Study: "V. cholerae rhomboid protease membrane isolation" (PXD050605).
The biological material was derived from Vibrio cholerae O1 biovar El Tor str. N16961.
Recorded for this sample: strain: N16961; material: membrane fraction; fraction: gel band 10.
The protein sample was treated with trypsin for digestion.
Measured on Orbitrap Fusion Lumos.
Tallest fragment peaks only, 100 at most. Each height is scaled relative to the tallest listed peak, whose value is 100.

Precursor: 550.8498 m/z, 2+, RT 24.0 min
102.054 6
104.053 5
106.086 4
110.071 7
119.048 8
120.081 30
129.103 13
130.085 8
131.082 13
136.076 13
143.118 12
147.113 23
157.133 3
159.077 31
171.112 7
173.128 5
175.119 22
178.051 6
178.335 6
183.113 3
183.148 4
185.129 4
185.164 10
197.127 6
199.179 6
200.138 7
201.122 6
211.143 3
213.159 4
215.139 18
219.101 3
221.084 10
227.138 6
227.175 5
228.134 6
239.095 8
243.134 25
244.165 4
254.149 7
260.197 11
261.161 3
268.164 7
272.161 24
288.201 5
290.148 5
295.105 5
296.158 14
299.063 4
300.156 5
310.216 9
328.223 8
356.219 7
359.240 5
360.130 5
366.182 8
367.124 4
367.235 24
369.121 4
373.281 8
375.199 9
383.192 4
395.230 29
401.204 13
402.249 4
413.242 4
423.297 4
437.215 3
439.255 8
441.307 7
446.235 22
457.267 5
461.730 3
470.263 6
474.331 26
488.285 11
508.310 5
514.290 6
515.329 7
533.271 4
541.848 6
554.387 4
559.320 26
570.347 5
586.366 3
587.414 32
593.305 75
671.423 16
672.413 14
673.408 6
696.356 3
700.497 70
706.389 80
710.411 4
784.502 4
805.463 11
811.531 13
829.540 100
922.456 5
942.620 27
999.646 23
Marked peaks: {"y1": 147.113, "y2": 260.197, "y3": 373.281, "y4": 474.331, "y5": 587.414, "y6": 700.497, "y7": 829.540, "y8": 942.620, "y9": 999.646, "b2": 159.077, "b3": 272.161, "b4": 401.204, "b5": 514.290, "y1-H2O": 129.103, "y1-NH3": 130.085, "y7-H2O": 811.531, "b3-H2O": 254.149, "b4-H2O": 383.192, "b7-H2O": 710.411, "a2": 131.082, "a3": 244.165, "parent-H2O++": 541.848, "internal GLE": 300.156, "internal LLT-H2O": 310.216, "internal LLT": 328.223, "internal LEL": 356.219, "internal GLEL": 413.242, "internal LLTL": 441.307, "internal ELLT": 457.267, "immonium E": 102.054}
Likeliest peptide: TGLELLTLLK
ID confidence: confident
Bonds covered: 9 of 9